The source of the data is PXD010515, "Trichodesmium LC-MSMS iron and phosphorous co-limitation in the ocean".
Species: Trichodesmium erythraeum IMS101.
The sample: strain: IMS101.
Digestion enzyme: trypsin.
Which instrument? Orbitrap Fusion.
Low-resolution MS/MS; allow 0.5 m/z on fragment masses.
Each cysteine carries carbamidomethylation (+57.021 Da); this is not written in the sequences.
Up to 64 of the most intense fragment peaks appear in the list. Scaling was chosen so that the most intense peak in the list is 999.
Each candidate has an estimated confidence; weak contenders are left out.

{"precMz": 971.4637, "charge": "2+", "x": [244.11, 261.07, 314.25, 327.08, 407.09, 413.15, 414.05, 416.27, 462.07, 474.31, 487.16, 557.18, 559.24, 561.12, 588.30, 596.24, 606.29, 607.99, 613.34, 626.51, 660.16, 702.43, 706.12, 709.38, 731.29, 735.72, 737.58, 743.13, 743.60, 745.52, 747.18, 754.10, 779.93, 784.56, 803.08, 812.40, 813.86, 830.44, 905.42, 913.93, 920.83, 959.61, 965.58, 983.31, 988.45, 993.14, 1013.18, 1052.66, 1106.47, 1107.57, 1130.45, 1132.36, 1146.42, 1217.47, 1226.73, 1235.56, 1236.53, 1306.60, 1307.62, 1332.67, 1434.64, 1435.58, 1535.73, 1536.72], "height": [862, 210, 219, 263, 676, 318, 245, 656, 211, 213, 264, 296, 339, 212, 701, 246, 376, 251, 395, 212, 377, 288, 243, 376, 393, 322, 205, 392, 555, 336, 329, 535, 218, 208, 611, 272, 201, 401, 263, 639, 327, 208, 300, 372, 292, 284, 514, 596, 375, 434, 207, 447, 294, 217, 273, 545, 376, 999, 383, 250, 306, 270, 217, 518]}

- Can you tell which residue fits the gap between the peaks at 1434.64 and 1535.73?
  A residue mass of 101.05, that of threonine (T), matches the observed gap of 101.09.

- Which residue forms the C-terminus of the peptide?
  Residue: arginine (R).

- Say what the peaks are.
  416.27 [y3], 588.30 [y5], 830.44 [y7], 959.61 [y8], 1106.47 [y9], 1235.56 [y10], 1306.60 [y11], 1434.64 [y12], 1535.73 [y13], 244.11 [b2], 407.09 [b3], 983.31 [b8], 812.40 [y7-H2O], 1217.47 [y10-H2O], 905.42 [y15-H2O^2], 1236.53 [y10 isotope], 1307.62 [y11 isotope], 1435.58 [y12 isotope]

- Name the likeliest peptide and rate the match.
  NEYTQAEFEEIGDKIR
Reliability: 0.99

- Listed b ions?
  b2, b3 and b8.

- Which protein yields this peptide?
  4-hydroxy-3-methylbut-2-en-1-yl diphosphate synthase (ferredoxin) (ispG, Q10W70), residues 141 to 156.

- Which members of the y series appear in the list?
  y3, y5, y7, y8, y9, y10, y11, y12 and y13.